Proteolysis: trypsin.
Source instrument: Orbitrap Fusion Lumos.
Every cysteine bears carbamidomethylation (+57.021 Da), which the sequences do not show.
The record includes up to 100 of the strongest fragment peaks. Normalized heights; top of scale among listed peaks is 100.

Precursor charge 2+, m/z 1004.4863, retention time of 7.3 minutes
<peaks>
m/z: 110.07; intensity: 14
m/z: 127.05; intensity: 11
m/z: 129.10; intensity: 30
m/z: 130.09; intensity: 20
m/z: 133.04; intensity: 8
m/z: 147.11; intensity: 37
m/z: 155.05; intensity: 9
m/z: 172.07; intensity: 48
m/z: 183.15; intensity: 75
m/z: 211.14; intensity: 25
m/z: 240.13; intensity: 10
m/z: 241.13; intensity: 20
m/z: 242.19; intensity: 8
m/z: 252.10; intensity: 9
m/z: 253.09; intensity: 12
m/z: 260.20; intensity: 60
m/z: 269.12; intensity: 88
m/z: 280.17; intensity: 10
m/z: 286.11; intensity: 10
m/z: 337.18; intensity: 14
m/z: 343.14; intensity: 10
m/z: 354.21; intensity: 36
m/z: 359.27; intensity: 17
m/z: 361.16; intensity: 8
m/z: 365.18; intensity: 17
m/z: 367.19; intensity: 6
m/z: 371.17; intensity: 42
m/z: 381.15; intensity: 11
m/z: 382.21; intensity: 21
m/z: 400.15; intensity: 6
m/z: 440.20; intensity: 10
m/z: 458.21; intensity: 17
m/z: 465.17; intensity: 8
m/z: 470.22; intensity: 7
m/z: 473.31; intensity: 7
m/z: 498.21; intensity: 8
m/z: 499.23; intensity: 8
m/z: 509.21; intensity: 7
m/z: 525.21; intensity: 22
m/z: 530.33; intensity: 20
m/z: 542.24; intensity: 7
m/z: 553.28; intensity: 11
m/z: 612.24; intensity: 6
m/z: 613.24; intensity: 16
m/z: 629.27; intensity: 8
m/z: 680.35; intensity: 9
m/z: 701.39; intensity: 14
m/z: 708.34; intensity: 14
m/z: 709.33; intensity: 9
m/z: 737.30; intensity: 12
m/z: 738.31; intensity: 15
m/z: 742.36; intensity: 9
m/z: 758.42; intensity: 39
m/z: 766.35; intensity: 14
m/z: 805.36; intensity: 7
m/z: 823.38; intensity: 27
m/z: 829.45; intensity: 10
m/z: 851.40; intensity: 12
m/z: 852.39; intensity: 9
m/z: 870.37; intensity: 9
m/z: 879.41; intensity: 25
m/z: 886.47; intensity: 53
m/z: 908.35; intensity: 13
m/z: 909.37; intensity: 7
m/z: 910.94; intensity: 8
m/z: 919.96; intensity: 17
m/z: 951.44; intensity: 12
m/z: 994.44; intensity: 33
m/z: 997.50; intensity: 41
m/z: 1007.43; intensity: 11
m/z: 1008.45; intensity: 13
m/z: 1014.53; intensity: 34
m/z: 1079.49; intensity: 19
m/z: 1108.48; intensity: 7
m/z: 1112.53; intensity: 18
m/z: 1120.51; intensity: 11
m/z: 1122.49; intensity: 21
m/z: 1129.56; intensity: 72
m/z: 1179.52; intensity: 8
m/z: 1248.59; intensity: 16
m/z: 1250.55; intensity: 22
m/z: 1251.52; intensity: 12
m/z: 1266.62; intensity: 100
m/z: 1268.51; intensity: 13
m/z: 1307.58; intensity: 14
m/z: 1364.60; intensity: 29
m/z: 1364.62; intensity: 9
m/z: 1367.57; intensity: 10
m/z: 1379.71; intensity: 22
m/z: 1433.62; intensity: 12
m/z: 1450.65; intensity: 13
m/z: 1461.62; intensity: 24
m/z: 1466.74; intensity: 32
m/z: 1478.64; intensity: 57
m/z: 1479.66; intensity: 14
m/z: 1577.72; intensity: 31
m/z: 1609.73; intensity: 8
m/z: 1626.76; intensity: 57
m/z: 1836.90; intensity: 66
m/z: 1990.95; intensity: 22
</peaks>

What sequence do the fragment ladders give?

Precursor record: m/z 1004.4863 | charge 2+ | neutral mass 2006.958 Da.

y-ion ladder, read starting at the C-terminus, from H2O plus a proton (19.018):
y1 147.11: +128.09 = K
y2 260.20: +113.09 = L/I
y3 359.27: +99.07 = V
y4 473.31: +114.04 = N
y5 530.33: +57.02 = G
y7 701.39: +171.06 = perhaps G + N (order unknown)
y8 758.42: +57.03 = G
y9 829.45: +71.03 = A
y10 886.47: +57.02 = G
y11 1014.53: +128.06 = Q
y12 1129.56: +115.03 = D
y13 1266.62: +137.06 = H
y14 1379.71: +113.09 = L/I
y15 1466.74: +87.03 = S
y16 1626.76: +160.02 = C(+57.02)
y18 1836.90: +210.14 = perhaps L/I + P (order unknown)
Last y ion to MH+: 171.07 = perhaps G + N (order unknown)

b ions in order from the N-terminus, measured from a proton (1.007):
b2 172.07: +171.06 = perhaps G + N (order unknown)
b3 269.12: +97.05 = P
b4 382.21: +113.09 = L/I
b5 542.24: +160.03 = C(+57.02)
b6 629.27: +87.03 = S
b7 742.36: +113.09 = L/I
b8 879.41: +137.05 = H
b9 994.44: +115.03 = D
b10 1122.49: +128.05 = Q
b11 1179.52: +57.03 = G
b12 1250.55: +71.03 = A
b13 1307.58: +57.03 = G
b14 1364.60: +57.02 = G
b15 1478.64: +114.04 = N

That gives [171.06]PLCSLHDQGAGGNGNVLK; these steps do not settle the rest. Mass does not tell L from I, so L stands for either.

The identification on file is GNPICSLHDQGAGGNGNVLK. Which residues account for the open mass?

- GN: calculated 171.064, observed 171.06
The whole peptide comes to 2006.959 Da, against 2006.958 measured.

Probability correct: 99%
Ions assigned:
m/z 110.07: imm(H)
m/z 129.10: y1-H2O
m/z 130.09: y1-NH3
m/z 133.04: imm(C(cam))
m/z 147.11: y1
m/z 155.05: b2-NH3
m/z 172.07: b2
m/z 183.15: PI-CO internal
m/z 211.14: PI internal
m/z 241.13: a3
m/z 242.19: y2-H2O
m/z 252.10: b3-NH3
m/z 253.09: HD internal
m/z 260.20: y2
m/z 269.12: b3
m/z 286.11: NGN internal
m/z 343.14: ICS-H2O internal
m/z 354.21: a4
m/z 359.27: y3
m/z 361.16: ICS internal
m/z 365.18: b4-NH3
m/z 371.17: PIC internal
m/z 381.15: HDQ internal
m/z 382.21: b4
m/z 458.21: PICS internal
m/z 473.31: y4
m/z 498.21: CSLH internal
m/z 525.21: b5-NH3
m/z 530.33: y5
m/z 542.24: b5
m/z 612.24: b6-NH3
m/z 629.27: b6
m/z 701.39: y7
m/z 742.36: b7
m/z 758.42: y8
m/z 829.45: y9
m/z 879.41: b8
m/z 886.47: y10
m/z 994.44: b9
m/z 997.50: y11-NH3
m/z 1014.53: y11
m/z 1112.53: y12-NH3
m/z 1122.49: b10
m/z 1129.56: y12
m/z 1179.52: b11
m/z 1250.55: b12
m/z 1266.62: y13
m/z 1307.58: b13
m/z 1364.60: b14
m/z 1379.71: y14
m/z 1450.65: a15
m/z 1461.62: b15-NH3
m/z 1466.74: y15
m/z 1478.64: b15
m/z 1609.73: y16-NH3
m/z 1626.76: y16
m/z 1836.90: y18